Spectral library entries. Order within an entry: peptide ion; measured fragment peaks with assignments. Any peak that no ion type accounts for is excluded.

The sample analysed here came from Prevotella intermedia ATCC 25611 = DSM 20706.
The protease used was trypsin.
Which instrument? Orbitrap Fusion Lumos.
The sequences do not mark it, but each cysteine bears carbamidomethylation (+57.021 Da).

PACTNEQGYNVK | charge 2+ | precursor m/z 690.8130
129.102 49 y1-H2O
130.086 27 y1-NH3
133.043 37 imm(C(cam))
136.075 26 imm(Y)
141.102 100 a2
147.112 51 y1
169.097 91 b2
329.127 60 b3
430.177 19 b4
580.310 56 y5
708.372 24 y6
837.408 46 y7
951.450 45 y8
1052.498 66 y9
1212.527 76 y10
1283.557 37 y11
Match probability: 99%

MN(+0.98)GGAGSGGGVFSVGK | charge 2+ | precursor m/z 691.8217
104.052 37 imm(M)
120.080 7 imm(F)
127.050 4 GS-H2O internal
129.066 4 GA internal
129.102 12 y1-H2O
130.086 5 y1-NH3
145.061 4 GS internal
147.113 12 y1
173.056 4 N(+0.98)G internal
186.124 10 y2-H2O
187.108 4 y2-NH3
204.134 58 y2
230.077 27 N(+0.98)GG internal
247.075 9 b2
273.119 19 GAGS internal
301.114 32 N(+0.98)GGA internal
303.203 19 y3
304.096 6 b3
343.107 5 b4-H2O
390.235 41 y4
404.160 13 a5
432.154 7 b5
502.761 5 y12-H2O++
537.303 39 y5
558.197 5 b7-H2O
617.296 8 y15-H2O++
626.302 7 y15++
636.371 5 y6
682.817 7 prec-H2O++
747.272 4 b10
750.414 16 y8
807.435 54 y9
818.346 4 a11
828.330 4 b11-H2O
846.340 13 b11
894.467 38 y10
933.476 9 y11-H2O
951.488 100 y11
1022.525 24 y12
1062.428 5 b13-H2O
1079.546 21 y13
1136.568 20 y14
1251.594 24 y15
Match probability: 99%

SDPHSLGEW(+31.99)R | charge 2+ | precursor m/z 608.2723
110.071 15 imm(H)
175.118 55 y1
203.066 4 b2
207.124 22 PH-CO internal
225.098 7 HS internal
235.118 83 PH internal
322.150 9 PHS internal
393.188 22 y2
409.183 7 a4
437.179 8 b4
449.710 17 y7-H2O++
458.716 35 y7++
498.237 26 y8-H2O++
498.739 32 y8-H2O++ 13C
507.242 73 y8++
507.744 78 y8++ 13C
579.250 19 y4
599.262 5 prec-H2O++
692.335 24 y5
761.356 20 y6-H2O
779.367 100 y6
916.426 23 y7
1013.482 7 y8
1014.482 7 y8 13C
Match probability: 90%